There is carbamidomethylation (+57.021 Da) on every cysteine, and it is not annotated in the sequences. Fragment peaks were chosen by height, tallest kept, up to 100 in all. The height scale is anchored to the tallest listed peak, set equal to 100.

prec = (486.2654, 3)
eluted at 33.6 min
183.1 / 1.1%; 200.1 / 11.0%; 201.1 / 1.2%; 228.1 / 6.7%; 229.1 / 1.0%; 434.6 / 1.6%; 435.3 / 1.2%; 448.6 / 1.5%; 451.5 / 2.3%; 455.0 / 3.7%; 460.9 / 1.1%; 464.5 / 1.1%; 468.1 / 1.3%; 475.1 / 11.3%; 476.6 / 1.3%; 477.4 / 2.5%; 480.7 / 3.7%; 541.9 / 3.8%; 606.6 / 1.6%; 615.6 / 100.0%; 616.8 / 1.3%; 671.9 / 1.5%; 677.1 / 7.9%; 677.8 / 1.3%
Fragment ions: 541.9 = y(9)²⁺, 615.6 = y(10)²⁺, 228.1 = b(2), 200.1 = a(2)
Peptide candidates: {"NIFTIIEDNHLK": 0.90}
Modified residues: none
Chemical formula: C66H105N17O20
Calculated monoisotopic mass: 1455.7722 Da
Error: +1.5 ppm
Share of listed intensity explained: 71%
Cleavages seen: 2 of 11
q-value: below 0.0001
From protein: CRISPR-associated protein Csh1 (B2M23_03885, A0AAC9QSA1)

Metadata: Species: Eubacterium limosum. Proteome of Eubacterium limosum grown on gamma-butyrobetaine to identify enzymes for its demethylation. Four biological replicate cultures were analyzed; comparison to lactate-grown cells comes from earlier datasets. Experimental condition: strain: ATCC 8486; genome: CP019962.1; material: cells; treatment: gamma-butyrobetaine as growth substrate; dose: 50 mM; medium: defined anaerobic low salt medium. Cleavage enzyme: trypsin. Acquisition instrument: Orbitrap Fusion. The fragment scans are low resolution (about ±0.5 m/z).